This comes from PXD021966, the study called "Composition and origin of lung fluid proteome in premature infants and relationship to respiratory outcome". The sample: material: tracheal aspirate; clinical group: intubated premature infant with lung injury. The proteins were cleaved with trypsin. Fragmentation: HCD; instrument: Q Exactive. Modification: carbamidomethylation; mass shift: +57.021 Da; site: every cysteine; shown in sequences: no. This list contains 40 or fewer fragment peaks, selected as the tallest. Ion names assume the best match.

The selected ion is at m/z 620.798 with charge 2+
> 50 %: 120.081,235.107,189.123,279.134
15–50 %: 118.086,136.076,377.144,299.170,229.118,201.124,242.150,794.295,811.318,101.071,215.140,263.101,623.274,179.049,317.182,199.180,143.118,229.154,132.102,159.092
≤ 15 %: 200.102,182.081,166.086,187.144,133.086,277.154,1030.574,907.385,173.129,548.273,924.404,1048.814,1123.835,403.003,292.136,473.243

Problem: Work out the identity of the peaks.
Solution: 118.086 y1 | 189.123 y2 | 317.182 y3 | 263.101 b2 | 377.144 b3 | 811.318 b7 | 924.404 b8 | 299.170 y3-H2O | 794.295 b7-NH3 | 907.385 b8-NH3 | 235.107 a2 | 200.102 int(QA) | 242.150 int(IQ) | 277.154 int(YI) | 101.071 immonium Q | 120.081 immonium F | 136.076 immonium Y

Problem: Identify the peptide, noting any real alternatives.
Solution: DFNVGDYIQAV
Estimated confidence: 99%

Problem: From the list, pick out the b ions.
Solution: b2, b3, b7 and b8.

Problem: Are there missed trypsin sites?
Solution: None.

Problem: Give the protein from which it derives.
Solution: Glycogen phosphorylase, liver form (PYGL, P06737), residues 257 to 267.